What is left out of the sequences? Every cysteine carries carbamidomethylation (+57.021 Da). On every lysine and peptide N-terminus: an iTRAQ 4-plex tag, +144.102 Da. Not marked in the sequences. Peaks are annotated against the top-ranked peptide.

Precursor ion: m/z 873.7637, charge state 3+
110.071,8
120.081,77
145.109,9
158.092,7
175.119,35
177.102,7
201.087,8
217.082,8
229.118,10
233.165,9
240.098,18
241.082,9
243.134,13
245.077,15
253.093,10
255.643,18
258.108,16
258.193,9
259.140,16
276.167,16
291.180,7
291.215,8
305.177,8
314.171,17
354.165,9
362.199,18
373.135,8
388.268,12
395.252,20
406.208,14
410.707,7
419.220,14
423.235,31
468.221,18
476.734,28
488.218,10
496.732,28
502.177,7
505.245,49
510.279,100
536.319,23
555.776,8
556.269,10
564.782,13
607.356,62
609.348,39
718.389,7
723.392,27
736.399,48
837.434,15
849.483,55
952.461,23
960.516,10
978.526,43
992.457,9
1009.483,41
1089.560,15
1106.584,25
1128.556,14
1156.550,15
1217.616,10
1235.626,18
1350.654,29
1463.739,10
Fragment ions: 175.119 [y1 +R]; 276.167 [y2 +T]; 423.235 [y3 +F]; 536.319 [y4 +L]; 607.356 [y5 +A]; 736.399 [y6 +E]; 849.483 [y7 +L]; 978.526 [y8 +E]; 1106.584 [y9 +Q]; 1235.626 [y10 +E]; 1350.654 [y11 +D]; 1463.739 [y12 +L]; 258.193 [b1 +L]; 395.252 [b2 +H]; 510.279 [b3 +D]; 255.643 [b3 2+]; 609.348 [b4 +V]; 305.177 [b4 2+]; 723.392 [b5 +N]; 362.199 [b5 2+]; 837.434 [b6 +N]; 419.220 [b6 2+]; 952.461 [b7 +D]; 476.734 [b7 2+]; 1009.483 [b8 +G]; 505.245 [b8 2+]; 1156.550 [b9 +F]; 158.092 [y1-NH3]; 259.140 [y2-NH3]; 406.208 [y3-NH3]; 718.389 [y6-H2O]; 960.516 [y8-H2O]; 1089.560 [y9-NH3]; 1217.616 [y10-H2O]; 410.707 [b6-NH3 2+]; 468.221 [b7-NH3 2+]; 992.457 [b8-NH3]; 496.732 [b8-NH3 2+]; 1128.556 [a9]; 201.087 [int EA]; 217.082 [int DE-CO]; 229.118 [int LD]; 240.098 [int EQ-H2O]; 243.134 [int EL]; 245.077 [int DE]; 253.093 [int HD]; 258.108 [int EQ]; 314.171 [int LEA]; 373.135 [int DEQ]; 502.177 [int DEQE]; 110.071 [Imm-H]; 120.081 [Imm-F]; 145.109 [whole tag]
Sequence: LHDVNNDGFLDEQELEALFTR
How sure: near certain, 99%
Not ruled out: none
Theoretical neutral mass: 2618.2734 Da
Neutral mass: 2618.269 Da
Residues whose order the peaks leave open: none

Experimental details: This one is from Mus musculus. The sample: material: sperm; itraq mix: Cmtm4 knockout and wild type. The sample was digested using trypsin. Source instrument: Q Exactive.